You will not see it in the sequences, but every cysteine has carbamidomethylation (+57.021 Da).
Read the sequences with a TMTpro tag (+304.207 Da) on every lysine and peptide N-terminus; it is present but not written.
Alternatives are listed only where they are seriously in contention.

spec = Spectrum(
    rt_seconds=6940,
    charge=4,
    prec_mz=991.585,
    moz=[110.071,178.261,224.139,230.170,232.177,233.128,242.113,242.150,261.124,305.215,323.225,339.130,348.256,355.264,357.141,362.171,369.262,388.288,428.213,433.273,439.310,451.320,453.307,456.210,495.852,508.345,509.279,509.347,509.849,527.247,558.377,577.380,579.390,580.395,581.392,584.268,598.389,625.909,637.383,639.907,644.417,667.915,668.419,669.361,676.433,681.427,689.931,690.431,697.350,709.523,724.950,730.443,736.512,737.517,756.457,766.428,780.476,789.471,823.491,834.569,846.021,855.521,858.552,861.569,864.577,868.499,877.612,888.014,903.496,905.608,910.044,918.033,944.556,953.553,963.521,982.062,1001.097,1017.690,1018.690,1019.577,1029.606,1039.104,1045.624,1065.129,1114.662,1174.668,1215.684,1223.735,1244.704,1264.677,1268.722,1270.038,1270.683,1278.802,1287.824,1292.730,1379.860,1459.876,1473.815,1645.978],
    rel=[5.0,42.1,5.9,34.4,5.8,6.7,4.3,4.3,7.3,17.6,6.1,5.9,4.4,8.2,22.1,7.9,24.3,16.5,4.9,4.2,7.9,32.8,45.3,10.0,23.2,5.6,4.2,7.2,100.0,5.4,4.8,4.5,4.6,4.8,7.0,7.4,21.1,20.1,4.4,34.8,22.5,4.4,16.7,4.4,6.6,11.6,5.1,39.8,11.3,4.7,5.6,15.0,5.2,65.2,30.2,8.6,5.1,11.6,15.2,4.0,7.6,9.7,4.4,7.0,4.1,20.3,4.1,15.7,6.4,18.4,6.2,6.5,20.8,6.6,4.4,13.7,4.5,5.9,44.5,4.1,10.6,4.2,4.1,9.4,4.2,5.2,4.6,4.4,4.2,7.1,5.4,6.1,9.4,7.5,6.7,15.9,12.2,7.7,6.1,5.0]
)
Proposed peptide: KPALPYTPGSDVAGIIESVGDKVSAFK [99%]
Monoisotopic mass: 3962.2875 Da
Bonds covered: 21 of 26
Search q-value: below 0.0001
From protein: Quinone oxidoreductase (Cryz, P47199)
Protein positions: 62-88
Species: Mus musculus
Peak annotations:
451.320,y1
598.389,y2
756.457,y4
855.521,y5
1287.824,y6
644.417,y6++
1459.876,y8
730.443,y8++
1645.978,y10
823.491,y10++
888.014,y11++
944.556,y12++
1001.097,y13++
1029.606,y14++
1065.129,y15++
1114.662,y16++
1215.684,y18++
1292.730,y20++
737.517,b1
369.262,b1++
834.569,b2
905.608,b3
453.307,b3++
1018.690,b4
509.849,b4++
558.377,b5++
1278.802,b6
639.907,b6++
1379.860,b7
690.431,b7++
868.499,b11++
918.033,b12++
953.553,b13++
982.062,b14++
681.427,b7-H2O++
709.523,a1
877.612,a3
233.128,PY-CO internal
242.113,PGS internal
242.150,AGI internal
261.124,PY internal
357.141,PGSD internal
362.171,PYT internal
456.210,PGSDV internal
527.247,PGSDVA internal
305.215,cleaved tag

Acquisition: Biological source: Mus musculus. Conditions of this sample: material: heart. Digested with trypsin. Data were collected with HCD fragmentation on Orbitrap Fusion Lumos.